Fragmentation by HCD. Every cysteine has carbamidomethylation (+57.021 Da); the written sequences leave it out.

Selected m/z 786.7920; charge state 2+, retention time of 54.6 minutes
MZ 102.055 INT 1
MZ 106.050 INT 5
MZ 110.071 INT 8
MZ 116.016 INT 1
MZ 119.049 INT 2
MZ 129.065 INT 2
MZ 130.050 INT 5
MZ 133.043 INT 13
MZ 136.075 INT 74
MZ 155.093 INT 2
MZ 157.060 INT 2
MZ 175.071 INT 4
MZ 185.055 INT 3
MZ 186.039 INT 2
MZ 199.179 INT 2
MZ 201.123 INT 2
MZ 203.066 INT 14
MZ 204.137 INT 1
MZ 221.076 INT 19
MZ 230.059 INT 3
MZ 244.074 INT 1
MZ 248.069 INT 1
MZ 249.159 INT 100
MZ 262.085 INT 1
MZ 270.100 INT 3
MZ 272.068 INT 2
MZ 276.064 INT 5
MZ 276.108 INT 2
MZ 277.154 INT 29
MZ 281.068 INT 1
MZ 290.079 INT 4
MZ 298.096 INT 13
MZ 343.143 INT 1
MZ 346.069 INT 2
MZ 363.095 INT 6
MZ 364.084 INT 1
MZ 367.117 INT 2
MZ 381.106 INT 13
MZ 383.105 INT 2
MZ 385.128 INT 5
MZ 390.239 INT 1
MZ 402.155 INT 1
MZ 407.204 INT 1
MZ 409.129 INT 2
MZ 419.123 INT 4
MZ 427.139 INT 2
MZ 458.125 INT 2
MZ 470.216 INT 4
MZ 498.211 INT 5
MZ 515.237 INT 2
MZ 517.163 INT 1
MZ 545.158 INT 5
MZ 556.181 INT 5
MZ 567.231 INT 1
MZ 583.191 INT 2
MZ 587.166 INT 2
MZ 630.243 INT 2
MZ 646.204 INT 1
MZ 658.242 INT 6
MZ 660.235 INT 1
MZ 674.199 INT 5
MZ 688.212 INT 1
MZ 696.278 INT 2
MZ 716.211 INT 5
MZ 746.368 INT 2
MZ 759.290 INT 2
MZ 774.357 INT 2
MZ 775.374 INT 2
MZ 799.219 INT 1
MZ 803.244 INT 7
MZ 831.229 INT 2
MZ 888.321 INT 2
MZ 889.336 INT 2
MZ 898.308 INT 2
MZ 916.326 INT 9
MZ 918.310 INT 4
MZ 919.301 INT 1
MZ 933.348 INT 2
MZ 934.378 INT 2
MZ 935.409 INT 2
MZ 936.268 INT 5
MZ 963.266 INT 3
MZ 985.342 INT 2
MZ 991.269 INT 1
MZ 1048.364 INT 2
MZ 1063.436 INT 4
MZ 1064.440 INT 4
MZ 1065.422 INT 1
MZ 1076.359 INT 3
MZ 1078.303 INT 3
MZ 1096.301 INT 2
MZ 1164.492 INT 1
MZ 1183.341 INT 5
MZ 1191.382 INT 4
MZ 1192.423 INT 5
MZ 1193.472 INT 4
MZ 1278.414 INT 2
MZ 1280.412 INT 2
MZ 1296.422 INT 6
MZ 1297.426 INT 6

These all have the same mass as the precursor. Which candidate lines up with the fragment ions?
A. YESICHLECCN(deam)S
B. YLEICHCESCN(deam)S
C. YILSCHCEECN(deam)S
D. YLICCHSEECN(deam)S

Answer: C
Totals of matched b and y ions: 3 for A, 5 for B, 12 for C and 9 for D.

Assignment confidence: 99%
Annotated peaks:
- 106.050: y1+
- 221.076: y2+
- 381.106: y3+
- 799.219: y6+
- 1096.301: y8+
- 1183.341: y9+
- 1296.422: y10+
- 277.154: b2+
- 390.239: b3+
- 774.357: b6+
- 934.378: b7+
- 1063.436: b8+
- 203.066: y2-H2O+
- 363.095: y3-H2O+
- 364.084: y3-NH3+
- 1078.303: y8-H2O+
- 1278.414: y10-H2O+
- 249.159: a2+
- 746.368: a6+
- 201.123: int(LS)
- 230.059: int(SC-H2O)
- 248.069: int(SC)
- 262.085: int(CE-CO)
- 270.100: int(CH-CO)
- 272.068: int(CE-H2O)
- 276.064: int(CN(deam))
- 290.079: int(CE)
- 298.096: int(CH)
- 367.117: int(SCH-H2O)
- 385.128: int(SCH)
- 409.129: int(HCE-H2O)
- 419.123: int(CEE)
- 427.139: int(HCE)
- 458.125: int(CHC)
- 498.211: int(LSCH)
- 545.158: int(SCHC)
- 556.181: int(HCEE)
- 587.166: int(CHCE)
- 102.055: immonium E
- 110.071: immonium H
- 133.043: immonium C(cam)
- 136.075: immonium Y
- 1064.440: b8+ M+1
- 1297.426: y10+ M+1